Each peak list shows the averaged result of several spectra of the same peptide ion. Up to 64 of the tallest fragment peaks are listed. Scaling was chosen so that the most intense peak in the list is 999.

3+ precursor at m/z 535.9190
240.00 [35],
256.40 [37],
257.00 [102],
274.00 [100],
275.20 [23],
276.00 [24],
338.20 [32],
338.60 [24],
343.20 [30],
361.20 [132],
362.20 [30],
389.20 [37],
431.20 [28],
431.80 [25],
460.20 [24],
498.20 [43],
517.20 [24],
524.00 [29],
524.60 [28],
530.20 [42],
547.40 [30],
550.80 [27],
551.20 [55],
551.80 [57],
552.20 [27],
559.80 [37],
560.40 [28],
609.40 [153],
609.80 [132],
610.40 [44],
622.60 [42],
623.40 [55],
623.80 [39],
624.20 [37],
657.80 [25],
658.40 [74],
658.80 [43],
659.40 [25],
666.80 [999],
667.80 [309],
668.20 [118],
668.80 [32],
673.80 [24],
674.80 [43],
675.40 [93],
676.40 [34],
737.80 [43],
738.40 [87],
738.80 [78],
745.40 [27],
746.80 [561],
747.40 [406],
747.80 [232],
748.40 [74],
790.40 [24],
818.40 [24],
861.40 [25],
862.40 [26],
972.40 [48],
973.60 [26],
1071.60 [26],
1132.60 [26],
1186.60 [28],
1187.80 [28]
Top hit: IC(cam)DVQEADKADVDK
Conf.: near certain, 99%
Modifications: carbamidomethylation on C2 | Intensity explained: 48%
Fragment ions:
361.20 y3+
547.40 y5+
675.40 y6+
790.40 y7+
861.40 y8+
431.20 y8++
559.80 y10++
609.40 y11++
666.80 y12++
746.80 y13++
274.00 b2+
389.20 b3+
745.40 b6+
623.40 b11++
343.20 y3-H2O+
257.00 b2-NH3+
362.20 y3+ isotope
676.40 y6+ isotope

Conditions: Species sampled: Danio rerio. Tandem mass spectra were obtained by CID. Fragment tolerance: 0.5 m/z.